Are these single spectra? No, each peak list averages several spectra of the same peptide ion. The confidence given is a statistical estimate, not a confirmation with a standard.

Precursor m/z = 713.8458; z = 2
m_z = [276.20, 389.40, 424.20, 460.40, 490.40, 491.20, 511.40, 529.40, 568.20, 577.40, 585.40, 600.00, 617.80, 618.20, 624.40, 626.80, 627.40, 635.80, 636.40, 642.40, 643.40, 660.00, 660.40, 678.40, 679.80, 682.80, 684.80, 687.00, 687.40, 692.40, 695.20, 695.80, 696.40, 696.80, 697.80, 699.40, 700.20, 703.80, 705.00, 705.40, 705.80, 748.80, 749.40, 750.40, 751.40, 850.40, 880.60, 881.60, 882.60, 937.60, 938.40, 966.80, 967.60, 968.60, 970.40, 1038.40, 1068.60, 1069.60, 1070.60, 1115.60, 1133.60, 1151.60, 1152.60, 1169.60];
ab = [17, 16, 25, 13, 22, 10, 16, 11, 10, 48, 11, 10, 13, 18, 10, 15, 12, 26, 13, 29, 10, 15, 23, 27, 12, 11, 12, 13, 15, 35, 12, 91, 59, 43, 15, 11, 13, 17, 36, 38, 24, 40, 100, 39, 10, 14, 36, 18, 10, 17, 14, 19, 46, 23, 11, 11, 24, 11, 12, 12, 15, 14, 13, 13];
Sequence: GVTTTSMGDSTITR
ID confidence: near certain
Calculated monoisotopic mass: 1425.6770 Da
Matched intensity: 45%
Peak labels: y2 276.20 | y3 389.40 | y4 490.40 | y5 577.40 | y6 692.40 | y7 749.40 | y8 880.60 | y9 967.60 | y10 1068.60 | y11 1169.60 | y11^2 585.40 | b5 460.40 | b7 678.40 | b9 850.40 | b10 937.60 | b12 1151.60 | b6-18 529.40 | b7-18 660.40 | b12-18 1133.60 | prec-18^2 705.00 | y7 13C 750.40 | y8 13C 881.60 | y9 13C 968.60 | y10 13C 1069.60

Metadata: organism=Danio rerio. How were the ions fragmented? By CID. Expect fragment mass errors of up to 0.5 m/z.